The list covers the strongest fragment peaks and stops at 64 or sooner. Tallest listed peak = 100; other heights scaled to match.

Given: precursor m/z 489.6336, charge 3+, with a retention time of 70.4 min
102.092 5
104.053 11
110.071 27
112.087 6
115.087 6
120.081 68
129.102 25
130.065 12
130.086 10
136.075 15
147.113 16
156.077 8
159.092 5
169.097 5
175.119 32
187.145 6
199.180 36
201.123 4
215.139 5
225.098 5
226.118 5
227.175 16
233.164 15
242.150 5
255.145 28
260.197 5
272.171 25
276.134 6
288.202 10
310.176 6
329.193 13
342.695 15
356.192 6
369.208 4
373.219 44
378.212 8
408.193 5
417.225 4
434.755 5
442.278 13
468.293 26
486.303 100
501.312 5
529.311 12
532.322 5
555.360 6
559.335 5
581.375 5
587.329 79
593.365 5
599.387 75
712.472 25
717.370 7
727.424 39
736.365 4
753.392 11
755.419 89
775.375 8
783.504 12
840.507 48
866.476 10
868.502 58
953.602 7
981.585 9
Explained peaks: 175.119 is y1, 272.171 is y2, 373.219 is y3, 486.303 is y4, 599.387 is y5, 712.472 is y6, 783.504 is y7, 417.225 is b3, 587.329 is b5, 342.695 is b6(2+), 755.419 is b7, 378.212 is b7(2+), 868.502 is b8, 434.755 is b8(2+), 981.585 is b9, 255.145 is y2-17, 356.192 is y3-17, 468.293 is y4-18, 581.375 is y5-18, 369.208 is b7-18(2+), 559.335 is a5, 727.424 is a7, 840.507 is a8, 169.097 is PA internal, 187.145 is LT-28 internal, 199.180 is LL-28 internal, 215.139 is LT internal, 226.118 is GPA internal, 227.175 is LL internal, 112.087 is imm(R-17), 136.075 is imm(Y)
Match: RPYLGPALLLTPR
Match probability: 0.99
Could also be: none found
Calculated monoisotopic mass: 1465.8769 Da | Share of listed intensity explained: 70% | Neutral mass: 1465.879 Da | Stretches of unproven order: R1-Y3, L4-G5

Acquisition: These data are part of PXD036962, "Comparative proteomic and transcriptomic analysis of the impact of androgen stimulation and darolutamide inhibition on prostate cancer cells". The biological source of the sample is Homo sapiens. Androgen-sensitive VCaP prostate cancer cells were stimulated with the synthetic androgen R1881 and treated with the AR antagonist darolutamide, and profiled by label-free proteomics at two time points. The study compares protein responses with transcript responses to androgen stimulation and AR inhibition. Experimental condition: strain: VCaP; material: prostate cancer cell line. Proteolysis: trypsin. Note that the data were acquired on Q Exactive Plus with HCD fragmentation.